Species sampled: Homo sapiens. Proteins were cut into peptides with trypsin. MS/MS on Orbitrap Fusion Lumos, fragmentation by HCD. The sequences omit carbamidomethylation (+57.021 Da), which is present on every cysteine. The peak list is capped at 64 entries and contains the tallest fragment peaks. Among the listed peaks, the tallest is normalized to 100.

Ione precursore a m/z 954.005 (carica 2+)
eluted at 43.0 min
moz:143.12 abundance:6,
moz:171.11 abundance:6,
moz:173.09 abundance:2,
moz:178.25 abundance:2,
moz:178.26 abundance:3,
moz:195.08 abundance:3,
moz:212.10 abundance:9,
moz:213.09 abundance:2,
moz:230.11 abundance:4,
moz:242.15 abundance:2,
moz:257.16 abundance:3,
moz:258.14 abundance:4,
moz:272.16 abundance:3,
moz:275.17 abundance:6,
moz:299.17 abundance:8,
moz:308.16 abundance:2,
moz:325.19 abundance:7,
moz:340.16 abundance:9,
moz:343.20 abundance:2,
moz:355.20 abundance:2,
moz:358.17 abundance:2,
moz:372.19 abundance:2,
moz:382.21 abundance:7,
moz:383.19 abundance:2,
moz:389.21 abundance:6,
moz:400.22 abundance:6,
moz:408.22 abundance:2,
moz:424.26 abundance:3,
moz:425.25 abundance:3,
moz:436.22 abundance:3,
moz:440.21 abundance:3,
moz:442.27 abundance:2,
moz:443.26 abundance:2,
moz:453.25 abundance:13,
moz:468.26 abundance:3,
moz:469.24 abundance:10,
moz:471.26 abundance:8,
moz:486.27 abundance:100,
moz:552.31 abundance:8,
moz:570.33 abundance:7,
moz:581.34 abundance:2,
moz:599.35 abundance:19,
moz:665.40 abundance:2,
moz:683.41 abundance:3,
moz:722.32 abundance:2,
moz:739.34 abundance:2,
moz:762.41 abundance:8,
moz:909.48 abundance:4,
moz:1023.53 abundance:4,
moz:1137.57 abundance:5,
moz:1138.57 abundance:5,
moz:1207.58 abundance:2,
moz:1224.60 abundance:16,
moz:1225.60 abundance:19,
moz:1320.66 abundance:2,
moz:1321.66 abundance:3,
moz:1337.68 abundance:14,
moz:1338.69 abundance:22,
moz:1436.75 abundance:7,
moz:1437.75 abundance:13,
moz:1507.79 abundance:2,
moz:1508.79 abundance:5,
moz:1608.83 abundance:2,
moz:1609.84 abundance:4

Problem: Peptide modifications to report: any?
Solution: No, there is none to report.

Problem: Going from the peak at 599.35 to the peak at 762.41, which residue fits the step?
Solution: A residue mass of 163.06, that of tyrosine (Y), matches the observed gap of 163.06.

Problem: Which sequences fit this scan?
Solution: GLQTAVLSNNFYLPNQK
Estimated probability: 99%
Other contenders: none

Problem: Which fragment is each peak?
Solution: 275.17 y(2)+ | 389.21 y(3)+ | 486.27 y(4)+ | 599.35 y(5)+ | 762.41 y(6)+ | 909.48 y(7)+ | 1023.53 y(8)+ | 1137.57 y(9)+ | 1224.60 y(10)+ | 1337.68 y(11)+ | 1436.75 y(12)+ | 1507.79 y(13)+ | 1608.83 y(14)+ | 171.11 b(2)+ | 299.17 b(3)+ | 400.22 b(4)+ | 471.26 b(5)+ | 570.33 b(6)+ | 683.41 b(7)+ | 257.16 y(2)-H2O+ | 258.14 y(2)-NH3+ | 372.19 y(3)-NH3+ | 468.26 y(4)-H2O+ | 469.24 y(4)-NH3+ | 1207.58 y(10)-NH3+ | 1320.66 y(11)-NH3+ | 382.21 b(4)-H2O+ | 383.19 b(4)-NH3+ | 453.25 b(5)-H2O+ | 552.31 b(6)-H2O+ | 665.40 b(7)-H2O+ | 143.12 a(2)+ | 443.26 a(5)+ | 173.09 int(TA) | 212.10 int(PN) | 230.11 int(QT) | 242.15 int(LQ) | 272.16 int(TAV) | 325.19 int(LPN) | 340.16 int(PNQ) | 343.20 int(LQT) | 1138.57 y(9)+ isotope | 1225.60 y(10)+ isotope | 1321.66 y(11)-NH3+ isotope | 1338.69 y(11)+ isotope

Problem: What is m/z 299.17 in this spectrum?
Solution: You are looking at b(3)+ at m/z 299.17, which corresponds to the first 3 residues (GLQ), charge 1+.

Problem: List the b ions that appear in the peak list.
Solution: b2, b3, b4, b5, b6 and b7.

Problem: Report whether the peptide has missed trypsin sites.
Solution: It has none.

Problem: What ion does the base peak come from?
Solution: At m/z 486.27: y(4)+, corresponding to the last 4 residues (PNQK), charge 1+.